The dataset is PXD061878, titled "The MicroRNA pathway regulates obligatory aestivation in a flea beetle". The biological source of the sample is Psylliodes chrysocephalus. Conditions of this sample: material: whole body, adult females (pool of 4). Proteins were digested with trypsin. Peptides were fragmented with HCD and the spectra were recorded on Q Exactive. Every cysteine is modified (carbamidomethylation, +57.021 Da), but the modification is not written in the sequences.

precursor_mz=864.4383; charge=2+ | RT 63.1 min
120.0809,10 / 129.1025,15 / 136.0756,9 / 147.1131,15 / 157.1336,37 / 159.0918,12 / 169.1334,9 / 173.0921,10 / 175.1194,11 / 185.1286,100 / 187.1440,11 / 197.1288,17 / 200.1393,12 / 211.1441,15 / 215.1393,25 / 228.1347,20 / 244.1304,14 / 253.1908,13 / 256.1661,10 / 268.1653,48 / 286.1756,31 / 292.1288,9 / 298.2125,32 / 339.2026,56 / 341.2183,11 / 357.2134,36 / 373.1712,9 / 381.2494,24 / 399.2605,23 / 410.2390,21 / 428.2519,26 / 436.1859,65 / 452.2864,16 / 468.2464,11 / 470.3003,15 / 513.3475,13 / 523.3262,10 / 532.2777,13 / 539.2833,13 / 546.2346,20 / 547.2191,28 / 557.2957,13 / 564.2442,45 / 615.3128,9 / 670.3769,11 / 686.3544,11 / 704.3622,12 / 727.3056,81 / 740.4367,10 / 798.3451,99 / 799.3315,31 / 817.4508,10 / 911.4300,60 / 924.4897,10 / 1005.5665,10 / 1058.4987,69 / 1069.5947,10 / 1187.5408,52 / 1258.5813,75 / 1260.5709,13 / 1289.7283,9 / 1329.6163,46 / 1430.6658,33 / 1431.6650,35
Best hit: LALTAAEFLAYQCEK - 0.99
Elemental formula: C78H122N18O24S
Calculated monoisotopic mass: 1726.8600 Da
Precursor error: +1.2 ppm
Share of listed intensity explained: 75%
Cleavages seen: 12 of 14
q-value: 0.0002
Source protein: Vacuolar proton pump subunit B (PSYICH_LOCUS592, A0A9P0CH32)
Organism: Psylliodes chrysocephalus
Neutral mass: 1726.862 Da
Residues the ladder does not order: L1-A2, C13-E14
Fragment matches: 147.1131 y1 +K | 436.1859 y3 +CE | 564.2442 y4 +Q | 727.3056 y5 +Y | 798.3451 y6 +A | 911.4300 y7 +L | 1058.4987 y8 +F | 1187.5408 y9 +E | 1258.5813 y10 +A | 1329.6163 y11 +A | 1430.6658 y12 +T | 185.1286 b2 +LA | 298.2125 b3 +L | 399.2605 b4 +T | 470.3003 b5 +A | 670.3769 b7 +AE | 817.4508 b8 +F | 129.1025 y1-H2O | 546.2346 y4-H2O | 547.2191 y4-NH3 | 381.2494 b4-H2O | 452.2864 b5-H2O | 523.3262 b6-H2O | 157.1336 a2 | 173.0921 TA internal | 187.1440 LT-CO internal | 197.1288 LT-H2O internal | 215.1393 LT internal | 244.1304 TAA internal | 268.1653 ALT-H2O internal | 286.1756 ALT internal | 292.1288 YQ internal | 357.2134 ALTA internal | 373.1712 TAAE internal | 120.0809 Imm-F | 136.0756 Imm-Y | 1431.6650 y12 iso1